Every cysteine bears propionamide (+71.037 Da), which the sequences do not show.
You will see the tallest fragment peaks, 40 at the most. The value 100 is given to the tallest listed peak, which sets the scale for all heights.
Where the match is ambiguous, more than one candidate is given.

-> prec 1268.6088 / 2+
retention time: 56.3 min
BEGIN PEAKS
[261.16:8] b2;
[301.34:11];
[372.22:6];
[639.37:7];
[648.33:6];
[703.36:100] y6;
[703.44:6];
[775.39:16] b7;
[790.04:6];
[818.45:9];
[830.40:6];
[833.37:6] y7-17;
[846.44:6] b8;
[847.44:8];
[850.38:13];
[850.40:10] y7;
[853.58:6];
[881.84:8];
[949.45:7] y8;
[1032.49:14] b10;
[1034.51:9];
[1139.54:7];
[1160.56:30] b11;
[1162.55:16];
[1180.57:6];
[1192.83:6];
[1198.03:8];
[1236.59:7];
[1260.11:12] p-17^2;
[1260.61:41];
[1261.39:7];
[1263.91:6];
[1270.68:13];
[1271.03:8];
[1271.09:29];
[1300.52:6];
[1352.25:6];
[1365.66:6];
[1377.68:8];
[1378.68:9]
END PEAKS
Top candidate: FIIGESQAGEQPTQTVM[Oxidation]PGQVM[Oxidation]R, high, 90%
Molecular formula: C107H174N30O37S2 | Monoisotopic mass: 2535.2098 Da | Error: -2.6 ppm | Explained intensity: 42% | Bonds covered: 8 of 22 | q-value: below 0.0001 | Neutral mass: 2535.203 Da | Order not shown by the fragments: F1-I2, I3-Q7, G9-E10, P12-T15, P18-R23

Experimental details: Species: Homo sapiens. The sample was digested using trypsin. Instrument of acquisition: timsTOF Pro.